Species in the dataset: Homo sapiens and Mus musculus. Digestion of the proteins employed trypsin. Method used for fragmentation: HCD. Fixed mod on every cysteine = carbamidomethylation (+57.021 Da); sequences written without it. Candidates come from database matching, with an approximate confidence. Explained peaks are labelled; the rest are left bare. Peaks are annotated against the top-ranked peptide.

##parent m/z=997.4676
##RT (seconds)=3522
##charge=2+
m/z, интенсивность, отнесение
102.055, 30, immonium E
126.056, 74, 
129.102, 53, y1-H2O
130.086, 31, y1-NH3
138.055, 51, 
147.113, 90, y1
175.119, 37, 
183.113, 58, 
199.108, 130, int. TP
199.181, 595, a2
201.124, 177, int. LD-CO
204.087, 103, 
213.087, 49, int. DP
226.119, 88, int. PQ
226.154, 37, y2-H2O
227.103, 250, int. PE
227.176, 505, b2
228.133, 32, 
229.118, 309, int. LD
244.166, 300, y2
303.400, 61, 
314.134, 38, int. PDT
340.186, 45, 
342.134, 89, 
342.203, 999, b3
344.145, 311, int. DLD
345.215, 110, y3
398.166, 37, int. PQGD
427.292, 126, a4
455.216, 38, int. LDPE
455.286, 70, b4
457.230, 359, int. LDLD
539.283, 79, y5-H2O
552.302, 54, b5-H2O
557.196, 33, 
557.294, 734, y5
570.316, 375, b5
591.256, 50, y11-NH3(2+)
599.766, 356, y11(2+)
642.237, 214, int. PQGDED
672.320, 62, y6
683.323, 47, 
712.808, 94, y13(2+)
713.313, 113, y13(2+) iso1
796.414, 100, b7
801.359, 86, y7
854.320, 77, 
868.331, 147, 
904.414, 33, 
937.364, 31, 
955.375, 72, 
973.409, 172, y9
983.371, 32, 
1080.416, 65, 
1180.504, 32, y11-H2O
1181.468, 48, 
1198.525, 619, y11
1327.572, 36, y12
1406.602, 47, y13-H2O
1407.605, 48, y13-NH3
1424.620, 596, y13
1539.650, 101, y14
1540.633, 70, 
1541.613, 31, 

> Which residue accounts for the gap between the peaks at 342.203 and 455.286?
Peak-to-peak difference 113.083; matches leucine or isoleucine (L/I), residue mass 113.084.

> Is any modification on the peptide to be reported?
No modification to report.

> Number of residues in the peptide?
Residue count: 18.

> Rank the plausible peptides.
LLDLDPEPQGDEDPDTPK (very strong)

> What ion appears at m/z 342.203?
The ion b3 gives the peak at m/z 342.203; it corresponds to the first 3 residues (LLD), charge 1+.

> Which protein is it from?
Cathelicidin antimicrobial peptide (Camp, P51437, Mus musculus), residues 55 to 72; the same sequence is also encoded elsewhere (other genes: 1).